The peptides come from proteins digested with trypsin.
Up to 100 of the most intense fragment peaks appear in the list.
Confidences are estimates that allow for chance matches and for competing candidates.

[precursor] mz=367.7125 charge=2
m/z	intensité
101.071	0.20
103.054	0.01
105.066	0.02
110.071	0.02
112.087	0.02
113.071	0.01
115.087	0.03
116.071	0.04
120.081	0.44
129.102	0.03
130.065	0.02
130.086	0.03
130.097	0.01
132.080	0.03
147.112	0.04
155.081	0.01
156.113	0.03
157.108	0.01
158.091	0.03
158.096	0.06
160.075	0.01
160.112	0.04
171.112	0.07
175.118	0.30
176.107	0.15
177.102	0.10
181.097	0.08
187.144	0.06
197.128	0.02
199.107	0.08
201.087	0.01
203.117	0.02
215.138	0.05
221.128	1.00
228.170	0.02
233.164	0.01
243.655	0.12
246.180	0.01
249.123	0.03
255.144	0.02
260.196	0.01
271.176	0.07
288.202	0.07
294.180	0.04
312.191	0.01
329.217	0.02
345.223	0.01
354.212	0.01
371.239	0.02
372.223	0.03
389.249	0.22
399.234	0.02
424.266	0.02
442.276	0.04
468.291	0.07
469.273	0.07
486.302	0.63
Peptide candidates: {"TFPGGKK": 0.75}
Fragment ions: 147.11: y1 +K; 389.25: y4 +GGK; 486.30: y5 +P; 243.66: y5++; 249.12: b2 +TF; 129.10: y1-H2O; 130.09: y1-NH3; 371.24: y4-H2O; 372.22: y4-NH3; 469.27: y5-NH3; 221.13: a2; 155.08: int. PG; 120.08: immonium F